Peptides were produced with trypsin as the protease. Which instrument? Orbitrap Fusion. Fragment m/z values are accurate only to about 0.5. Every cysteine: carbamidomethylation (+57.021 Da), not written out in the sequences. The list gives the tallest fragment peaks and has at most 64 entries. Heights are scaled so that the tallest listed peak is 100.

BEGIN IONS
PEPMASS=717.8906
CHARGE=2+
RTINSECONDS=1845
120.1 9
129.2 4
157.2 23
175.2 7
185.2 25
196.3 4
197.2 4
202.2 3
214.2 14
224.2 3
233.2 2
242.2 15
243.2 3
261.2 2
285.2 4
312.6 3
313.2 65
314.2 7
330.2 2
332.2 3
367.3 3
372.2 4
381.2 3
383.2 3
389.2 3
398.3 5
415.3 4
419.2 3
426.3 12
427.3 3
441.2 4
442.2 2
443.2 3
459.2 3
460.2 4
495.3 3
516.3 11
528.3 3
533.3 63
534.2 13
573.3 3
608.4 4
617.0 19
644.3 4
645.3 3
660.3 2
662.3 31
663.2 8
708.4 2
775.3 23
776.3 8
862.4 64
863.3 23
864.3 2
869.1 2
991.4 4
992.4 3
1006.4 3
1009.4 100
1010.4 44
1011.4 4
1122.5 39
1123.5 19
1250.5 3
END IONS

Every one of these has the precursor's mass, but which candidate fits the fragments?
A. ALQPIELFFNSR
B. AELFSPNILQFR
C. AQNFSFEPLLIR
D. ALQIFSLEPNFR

Candidate D. Matched fragment ions of the b and y series: 5 for A, 3 for B, 2 for C and 13 for D.

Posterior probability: 0.99
Fragment matches: 175.2 = y1; 533.3 = y4; 662.3 = y5; 775.3 = y6; 862.4 = y7; 1009.4 = y8; 1122.5 = y9; 1250.5 = y10; 185.2 = b2; 313.2 = b3; 426.3 = b4; 573.3 = b5; 660.3 = b6; 419.2 = y3-NH3; 516.3 = y4-NH3; 644.3 = y5-H2O; 991.4 = y8-H2O; 617.0 = y10-H2O 2+; 285.2 = a3; 398.3 = a4; 157.2 = a2 or y1-H2O; 120.1 = imm. F; 427.3 = b4 isotope; 534.2 = y4 isotope; 663.2 = y5 isotope; 776.3 = y6 isotope; 863.3 = y7 isotope; 1010.4 = y8 isotope; 1123.5 = y9 isotope